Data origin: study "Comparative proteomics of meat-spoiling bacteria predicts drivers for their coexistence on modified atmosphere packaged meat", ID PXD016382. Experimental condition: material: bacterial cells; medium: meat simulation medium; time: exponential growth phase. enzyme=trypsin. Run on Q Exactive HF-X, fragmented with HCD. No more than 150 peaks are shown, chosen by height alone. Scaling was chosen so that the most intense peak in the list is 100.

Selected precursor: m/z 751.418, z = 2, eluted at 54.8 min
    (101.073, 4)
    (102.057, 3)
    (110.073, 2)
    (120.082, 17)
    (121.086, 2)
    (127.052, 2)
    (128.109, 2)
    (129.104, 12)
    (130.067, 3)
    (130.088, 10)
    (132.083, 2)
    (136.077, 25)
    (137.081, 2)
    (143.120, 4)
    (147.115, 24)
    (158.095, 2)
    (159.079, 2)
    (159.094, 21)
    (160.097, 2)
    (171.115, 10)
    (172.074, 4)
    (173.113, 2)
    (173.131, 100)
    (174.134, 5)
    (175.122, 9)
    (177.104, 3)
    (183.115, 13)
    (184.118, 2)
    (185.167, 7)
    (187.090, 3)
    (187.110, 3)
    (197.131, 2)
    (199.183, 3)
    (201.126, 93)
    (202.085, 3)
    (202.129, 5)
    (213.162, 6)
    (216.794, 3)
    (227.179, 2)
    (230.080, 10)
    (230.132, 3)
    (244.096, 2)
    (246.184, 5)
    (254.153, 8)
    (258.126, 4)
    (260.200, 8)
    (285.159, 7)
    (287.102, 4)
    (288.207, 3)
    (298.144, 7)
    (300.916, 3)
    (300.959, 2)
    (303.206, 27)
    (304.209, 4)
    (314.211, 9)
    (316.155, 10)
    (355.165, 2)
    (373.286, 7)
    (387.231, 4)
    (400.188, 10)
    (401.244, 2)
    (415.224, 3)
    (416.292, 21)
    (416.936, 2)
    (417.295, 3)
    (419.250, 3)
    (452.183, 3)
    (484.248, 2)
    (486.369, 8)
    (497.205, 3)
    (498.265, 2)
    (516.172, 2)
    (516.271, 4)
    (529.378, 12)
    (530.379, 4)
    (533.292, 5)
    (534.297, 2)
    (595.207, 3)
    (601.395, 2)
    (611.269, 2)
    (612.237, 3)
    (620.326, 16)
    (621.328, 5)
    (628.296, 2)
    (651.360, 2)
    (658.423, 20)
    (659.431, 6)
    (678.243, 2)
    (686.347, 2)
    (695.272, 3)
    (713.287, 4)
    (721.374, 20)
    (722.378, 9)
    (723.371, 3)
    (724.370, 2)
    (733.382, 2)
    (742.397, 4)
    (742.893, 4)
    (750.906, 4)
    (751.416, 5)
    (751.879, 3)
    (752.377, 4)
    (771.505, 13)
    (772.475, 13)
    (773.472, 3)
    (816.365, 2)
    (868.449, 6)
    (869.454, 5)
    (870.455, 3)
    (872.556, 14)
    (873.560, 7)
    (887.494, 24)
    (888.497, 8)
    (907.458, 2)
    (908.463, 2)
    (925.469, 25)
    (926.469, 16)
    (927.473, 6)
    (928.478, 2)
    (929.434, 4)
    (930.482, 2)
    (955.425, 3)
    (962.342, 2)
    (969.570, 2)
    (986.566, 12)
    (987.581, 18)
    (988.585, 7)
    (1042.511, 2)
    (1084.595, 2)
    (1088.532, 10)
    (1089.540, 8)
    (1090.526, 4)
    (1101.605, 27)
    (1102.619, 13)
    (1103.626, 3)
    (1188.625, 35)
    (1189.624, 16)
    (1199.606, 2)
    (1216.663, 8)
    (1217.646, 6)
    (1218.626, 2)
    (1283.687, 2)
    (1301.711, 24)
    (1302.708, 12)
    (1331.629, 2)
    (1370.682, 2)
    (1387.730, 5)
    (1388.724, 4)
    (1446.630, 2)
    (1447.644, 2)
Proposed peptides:
1) TVLSDVDNGDLLLK	0.99
Formula: C65H112N16O24
Calculated monoisotopic mass: 1500.8035 Da
Explained intensity: 46%
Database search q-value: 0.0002
Source protein: DNA polymerase III subunit alpha (KII88_07805, A0AB35G178)
Protein positions: 473-486
Order not shown by the fragments: T1-V2, D7-N8
What each peak is:
129.104 → y(1)-18
130.088 → y(1)-17
147.115 → y(1)
172.074 → int(NG)
173.131 → a(2)
174.134 → a(2) M+1
183.115 → b(2)-18
184.118 → b(2)-18 M+1
185.167 → int(VL-28)
199.183 → int(LL-28)
201.126 → b(2)
202.085 → int(DN-28)
202.129 → b(2) M+1
213.162 → int(VL)
227.179 → int(LL)
230.080 → int(DN)
260.200 → y(2)
287.102 → int(DNG)
298.144 → int(LSD-18)
314.211 → b(3)
316.155 → int(LSD)
373.286 → y(3)
401.244 → b(4)
415.224 → int(VLSD)
486.369 → y(4)
498.265 → b(5)-18
516.271 → b(5)
601.395 → y(5)
651.360 → y(12)(2+)
658.423 → y(6)
659.431 → y(6) M+1
751.416 → precursor(2+)
887.494 → y(8)
888.497 → y(8) M+1
986.566 → y(9)
1188.625 → y(11)
1189.624 → y(11) M+1
1301.711 → y(12)
1302.708 → y(12) M+1
Apparently also in the isolation window: LGNDNDTLEILGVK (2+), giving b(2) 171.115, y(2) 246.184, b(3) 285.159, y(3) 303.206, b(4) 400.188, y(4) 416.292, y(5) 529.378, y(7) 771.505, y(8) 872.556, y(9) 987.581, y(11) 1216.663, y(13) 1387.730